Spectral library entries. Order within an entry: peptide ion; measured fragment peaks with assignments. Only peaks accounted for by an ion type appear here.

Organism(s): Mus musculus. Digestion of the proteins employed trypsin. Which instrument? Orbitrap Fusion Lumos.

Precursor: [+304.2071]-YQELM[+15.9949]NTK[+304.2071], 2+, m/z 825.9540
305.21	57	cleaved tag
434.29	15	y1-17
440.28	56	a1
451.32	55	y1
468.28	84	b1
552.37	42	y2
596.34	56	b2
666.41	55	y3
697.38	19	a3
725.38	100	b3
749.45	67	y4-64
810.47	37	a4
813.44	17	y4
838.46	80	b4
862.53	32	y5-64
921.50	26	b5-64
926.52	20	y5
985.50	16	b5
991.58	26	y6-64
1035.54	29	b6-64
1119.63	31	y7-64
Confidence in the match: 99%